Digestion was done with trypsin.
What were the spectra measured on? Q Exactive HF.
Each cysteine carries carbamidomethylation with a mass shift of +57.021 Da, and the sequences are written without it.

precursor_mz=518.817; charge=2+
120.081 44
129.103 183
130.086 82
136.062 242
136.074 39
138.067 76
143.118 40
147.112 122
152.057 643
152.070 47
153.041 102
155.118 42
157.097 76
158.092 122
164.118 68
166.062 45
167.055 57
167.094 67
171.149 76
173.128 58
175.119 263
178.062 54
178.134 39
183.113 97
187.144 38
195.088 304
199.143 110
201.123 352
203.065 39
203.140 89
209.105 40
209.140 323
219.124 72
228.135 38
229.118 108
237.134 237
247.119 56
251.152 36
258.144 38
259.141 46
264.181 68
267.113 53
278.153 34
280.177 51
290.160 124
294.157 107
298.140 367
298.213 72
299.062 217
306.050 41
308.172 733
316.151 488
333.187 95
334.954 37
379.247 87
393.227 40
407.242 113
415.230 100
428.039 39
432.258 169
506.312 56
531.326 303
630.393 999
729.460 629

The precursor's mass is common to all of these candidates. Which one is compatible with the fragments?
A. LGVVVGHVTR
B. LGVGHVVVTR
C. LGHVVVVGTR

Option C: LGHVVVVGTR. Matched b and y ions stand at 1 for A, 1 for B and 9 for C.

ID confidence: 99%
Peak labels: {"175.119": "y1", "333.187": "y3", "432.258": "y4", "531.326": "y5", "630.393": "y6", "729.460": "y7", "308.172": "b3", "407.242": "b4", "506.312": "b5", "158.092": "y1-NH3", "259.141": "y2-NH3", "415.230": "y4-NH3", "290.160": "b3-H2O", "143.118": "a2", "280.177": "a3", "379.247": "a4", "258.144": "internal VGT", "294.157": "internal GHV", "298.213": "internal VVV", "393.227": "internal GHVV"}